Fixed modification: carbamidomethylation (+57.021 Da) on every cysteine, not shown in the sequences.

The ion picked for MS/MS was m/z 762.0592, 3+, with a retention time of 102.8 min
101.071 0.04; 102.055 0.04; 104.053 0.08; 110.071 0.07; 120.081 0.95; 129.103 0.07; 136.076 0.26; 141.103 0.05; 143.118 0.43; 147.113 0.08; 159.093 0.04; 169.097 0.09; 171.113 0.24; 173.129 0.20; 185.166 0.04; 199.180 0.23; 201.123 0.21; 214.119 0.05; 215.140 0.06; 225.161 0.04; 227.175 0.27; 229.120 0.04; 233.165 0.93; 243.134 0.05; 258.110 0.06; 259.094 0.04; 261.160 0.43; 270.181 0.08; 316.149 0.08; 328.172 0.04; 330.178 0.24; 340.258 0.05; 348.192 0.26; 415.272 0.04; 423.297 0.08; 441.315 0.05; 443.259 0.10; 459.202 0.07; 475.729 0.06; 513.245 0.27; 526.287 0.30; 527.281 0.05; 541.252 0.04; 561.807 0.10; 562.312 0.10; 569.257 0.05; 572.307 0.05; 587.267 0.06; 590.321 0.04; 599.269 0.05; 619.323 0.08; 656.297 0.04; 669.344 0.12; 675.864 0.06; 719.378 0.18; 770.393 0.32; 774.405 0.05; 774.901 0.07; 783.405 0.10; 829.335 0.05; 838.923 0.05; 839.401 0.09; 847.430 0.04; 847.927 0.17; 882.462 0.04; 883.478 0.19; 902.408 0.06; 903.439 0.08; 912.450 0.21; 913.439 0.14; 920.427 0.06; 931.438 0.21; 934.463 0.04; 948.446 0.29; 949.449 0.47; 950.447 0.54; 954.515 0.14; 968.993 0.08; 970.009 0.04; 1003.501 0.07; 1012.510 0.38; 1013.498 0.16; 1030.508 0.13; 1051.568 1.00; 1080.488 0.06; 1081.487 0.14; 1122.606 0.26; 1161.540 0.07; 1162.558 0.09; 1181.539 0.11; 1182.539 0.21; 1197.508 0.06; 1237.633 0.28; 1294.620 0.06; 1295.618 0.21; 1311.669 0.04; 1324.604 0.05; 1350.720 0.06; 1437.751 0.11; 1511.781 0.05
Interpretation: FLSLEEQSLDAPAITRPPHY
Chance of being right: 0.99
Runners-up: none in contention
Monoisotopic mass: 2283.1535 Da; Precursor error: +1.0 ppm; Intensity explained: 62%; Backbone bonds with an ion: 15 of 19; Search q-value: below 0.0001; Neutral mass: 2283.156 Da
Peak labels:
| m/z | ion |
|---|---|
| 101.071 | immonium Q |
| 102.055 | immonium E |
| 110.071 | immonium H |
| 120.081 | immonium F |
| 136.076 | immonium Y |
| 141.103 | int AP-CO |
| 169.097 | int AP |
| 173.129 | int LS-CO |
| 201.123 | int LS |
| 215.140 | int IT |
| 229.120 | int LD |
| 233.165 | a2 |
| 243.134 | int LE |
| 258.110 | int EQ |
| 259.094 | int EE |
| 261.160 | b2 |
| 316.149 | int SLD |
| 330.178 | b3-H2O |
| 348.192 | b3 |
| 513.245 | y4 |
| 526.287 | y9++ |
| 561.807 | y10++ |
| 562.312 | y10++ 13C |
| 572.307 | b5-H2O |
| 590.321 | b5 |
| 619.323 | y11++ |
| 669.344 | y5 |
| 675.864 | y12++ |
| 719.378 | y13++ |
| 770.393 | y6 |
| 774.405 | y14-H2O++ |
| 774.901 | y14-NH3++ |
| 783.405 | y14++ |
| 838.923 | y15-H2O++ |
| 847.927 | y15++ |
| 883.478 | y7 |
| 903.439 | y16-H2O++ |
| 912.450 | y16++ |
| 954.515 | y8 |
| 968.993 | y17++ |
| 1003.501 | y18-H2O++ |
| 1012.510 | y18++ |
| 1030.508 | b9-NH3 |
| 1051.568 | y9 |
| 1122.606 | y10 |
| 1162.558 | b10 |
| 1237.633 | y11 |
| 1350.720 | y12 |
| 1437.751 | y13 |

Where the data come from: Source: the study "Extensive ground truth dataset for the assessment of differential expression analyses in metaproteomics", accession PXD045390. Proteins were proteolysed with trypsin. Instrument: Orbitrap Exploris 480, HCD.